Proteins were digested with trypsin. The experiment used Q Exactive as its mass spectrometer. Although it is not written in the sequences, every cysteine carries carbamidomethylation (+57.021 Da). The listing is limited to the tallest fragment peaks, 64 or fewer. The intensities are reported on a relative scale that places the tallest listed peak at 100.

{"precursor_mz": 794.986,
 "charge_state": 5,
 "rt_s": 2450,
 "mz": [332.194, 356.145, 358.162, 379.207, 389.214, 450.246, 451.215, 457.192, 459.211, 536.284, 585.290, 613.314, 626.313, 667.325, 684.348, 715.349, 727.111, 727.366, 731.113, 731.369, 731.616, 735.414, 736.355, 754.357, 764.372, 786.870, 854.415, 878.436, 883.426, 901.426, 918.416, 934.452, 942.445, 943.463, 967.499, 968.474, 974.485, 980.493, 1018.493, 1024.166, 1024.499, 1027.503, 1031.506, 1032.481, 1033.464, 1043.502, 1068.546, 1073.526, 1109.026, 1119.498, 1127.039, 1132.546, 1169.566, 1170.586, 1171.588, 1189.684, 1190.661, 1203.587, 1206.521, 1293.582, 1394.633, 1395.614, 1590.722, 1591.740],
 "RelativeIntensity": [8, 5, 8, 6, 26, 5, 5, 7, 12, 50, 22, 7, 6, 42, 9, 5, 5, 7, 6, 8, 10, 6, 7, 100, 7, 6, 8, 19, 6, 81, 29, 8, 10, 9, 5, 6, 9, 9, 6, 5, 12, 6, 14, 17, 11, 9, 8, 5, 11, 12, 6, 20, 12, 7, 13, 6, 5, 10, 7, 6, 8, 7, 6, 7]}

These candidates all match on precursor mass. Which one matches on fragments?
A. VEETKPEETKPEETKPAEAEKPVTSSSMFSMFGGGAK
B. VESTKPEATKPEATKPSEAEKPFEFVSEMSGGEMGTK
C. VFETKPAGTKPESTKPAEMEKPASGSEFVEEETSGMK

A = VEETKPEETKPEETKPAEAEKPVTSSSMFSMFGGGAK. The b and y ions that match come to 23 for A, 2 for B and 0 for C.

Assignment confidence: near certain
Identified fragments:
754.357 y8+
901.426 y9+
536.284 y6+
667.325 y7+
389.214 y5+
585.290 internal-PEETK
878.436 b15++
1032.481 y10+
1171.588 b10+
1024.499 b28+++ isotope
1119.498 y11+
459.211 b4+
942.445 b8+
980.493 b27+++
684.348 b6+
1043.502 b9+
358.162 b3+
1394.633 y14+
332.194 y4+
1206.521 y12+
736.355 y8-H2O+
457.192 internal-PEET
626.313 b11-NH3++
1590.722 y16+
1293.582 y13+
1018.493 b18-NH3++
786.870 y16-H2O++
1127.039 b20++
883.426 y9-H2O+
1024.166 b28+++
356.145 internal-PEE
451.215 y9++
Looks chimeric with: DGAGSATLSM(ox)AYAGFR (2+), giving y3+ 379.207, y4+ 450.246, y5+ 613.314, y8+ 918.416, y9+ 1031.506, y10+ 1132.546, y11+ 1203.587